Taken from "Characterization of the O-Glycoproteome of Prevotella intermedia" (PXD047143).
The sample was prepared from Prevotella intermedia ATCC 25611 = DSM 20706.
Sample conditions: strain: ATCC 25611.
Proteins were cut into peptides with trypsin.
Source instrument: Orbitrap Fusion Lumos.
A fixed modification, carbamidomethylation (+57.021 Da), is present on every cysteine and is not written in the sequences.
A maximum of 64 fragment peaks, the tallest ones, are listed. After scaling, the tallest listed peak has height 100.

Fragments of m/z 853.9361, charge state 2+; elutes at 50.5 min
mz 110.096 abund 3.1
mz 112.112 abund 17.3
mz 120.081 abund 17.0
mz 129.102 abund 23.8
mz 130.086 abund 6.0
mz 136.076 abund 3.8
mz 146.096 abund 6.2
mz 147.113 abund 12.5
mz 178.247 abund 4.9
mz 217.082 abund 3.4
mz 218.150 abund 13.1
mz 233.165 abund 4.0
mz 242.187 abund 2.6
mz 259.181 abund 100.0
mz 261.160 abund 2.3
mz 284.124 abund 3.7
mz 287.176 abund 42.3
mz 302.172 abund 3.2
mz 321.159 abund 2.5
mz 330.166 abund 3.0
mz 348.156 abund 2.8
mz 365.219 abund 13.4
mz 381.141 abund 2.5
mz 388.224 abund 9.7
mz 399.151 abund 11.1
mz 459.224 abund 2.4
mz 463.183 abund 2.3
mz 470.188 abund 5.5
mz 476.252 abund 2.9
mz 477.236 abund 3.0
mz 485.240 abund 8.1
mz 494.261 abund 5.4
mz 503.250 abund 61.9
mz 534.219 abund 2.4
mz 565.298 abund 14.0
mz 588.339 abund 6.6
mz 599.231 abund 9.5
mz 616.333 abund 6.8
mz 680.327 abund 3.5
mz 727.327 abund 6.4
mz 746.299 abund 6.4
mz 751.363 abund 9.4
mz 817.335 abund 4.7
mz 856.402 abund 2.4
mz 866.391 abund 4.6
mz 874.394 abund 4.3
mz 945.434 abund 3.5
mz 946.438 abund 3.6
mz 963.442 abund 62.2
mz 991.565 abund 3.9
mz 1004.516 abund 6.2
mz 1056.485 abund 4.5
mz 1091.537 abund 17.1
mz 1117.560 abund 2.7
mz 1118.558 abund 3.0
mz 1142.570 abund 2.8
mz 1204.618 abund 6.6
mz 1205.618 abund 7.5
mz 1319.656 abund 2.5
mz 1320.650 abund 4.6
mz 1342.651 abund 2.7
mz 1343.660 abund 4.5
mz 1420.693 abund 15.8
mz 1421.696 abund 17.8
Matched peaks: 120.081: imm. F; 129.102: y1-H2O; 130.086: y1-NH3; 146.096: a1; 147.113: y1; 217.082: internal TD; 218.150: y2; 242.187: internal IK; 259.181: a2; 284.124: internal PDA; 287.176: b2; 330.166: internal ITD; 348.156: internal AEF; 365.219: y3; 388.224: b3; 399.151: internal PDAD; 463.183: internal DAEF; 470.188: internal PDADA; 476.252: y4-H2O; 477.236: y4-NH3; 485.240: b4-H2O; 494.261: y4; 503.250: b4; 565.298: y5; 588.339: a5; 599.231: internal PDADAE; 616.333: b5; 680.327: y6; 751.363: y7; 866.391: y8; 945.434: y9-H2O; 946.438: y9-H2O isotope; 963.442: y9; 1091.537: y10; 1142.570: b10; 1204.618: y11; 1205.618: y11 isotope; 1319.656: y12; 1342.651: b12; 1420.693: y13; 1421.696: y13 isotope
Hits: {"(+26.02)-FITDIKPDADAEFAK": "90%"}
Error: +0.8 ppm; Intensity explained: 85%; Bonds covered: 13 of 14; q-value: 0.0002; Order not shown by the fragments: F1-I2